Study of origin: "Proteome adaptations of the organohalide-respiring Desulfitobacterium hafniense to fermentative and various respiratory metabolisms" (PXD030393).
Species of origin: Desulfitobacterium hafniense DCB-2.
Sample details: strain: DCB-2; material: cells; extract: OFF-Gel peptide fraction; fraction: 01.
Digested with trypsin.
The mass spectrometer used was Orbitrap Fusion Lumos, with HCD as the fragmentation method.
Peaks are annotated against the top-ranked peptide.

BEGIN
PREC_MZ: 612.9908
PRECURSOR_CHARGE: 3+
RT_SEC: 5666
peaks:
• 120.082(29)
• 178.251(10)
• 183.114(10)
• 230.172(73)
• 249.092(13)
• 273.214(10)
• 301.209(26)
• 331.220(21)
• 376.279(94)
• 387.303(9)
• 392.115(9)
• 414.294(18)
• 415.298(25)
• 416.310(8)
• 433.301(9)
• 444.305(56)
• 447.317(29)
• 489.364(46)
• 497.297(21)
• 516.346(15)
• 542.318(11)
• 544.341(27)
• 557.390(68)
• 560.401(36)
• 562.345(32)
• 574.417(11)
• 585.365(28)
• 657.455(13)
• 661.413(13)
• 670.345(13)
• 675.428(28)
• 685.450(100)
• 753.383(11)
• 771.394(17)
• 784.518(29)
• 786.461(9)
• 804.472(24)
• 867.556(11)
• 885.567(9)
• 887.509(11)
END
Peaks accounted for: immonium F 120.082 | cleaved tag 230.172 | y1 376.279 | y2 447.317 | y3 562.345 | y4 661.413 | b3 670.345 | b4-H2O 753.383 | b4 771.394
Top candidate: (tmt)-YSW(kyn)TFEEVDAK(tmt)
Reliability: probable, 85%
Formula: C79[13C]8H127N15[15N]2O26 | Calculated monoisotopic mass: 1835.9347 Da | Mass error: +8.6 ppm | Matched intensity: 30% | Cleavages seen: 6 of 10 | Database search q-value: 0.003 | Protein's organism: Desulfitobacterium hafniense | Measured neutral mass: 1835.951 Da | Stretches of unproven order: Y1-W3, F5-E7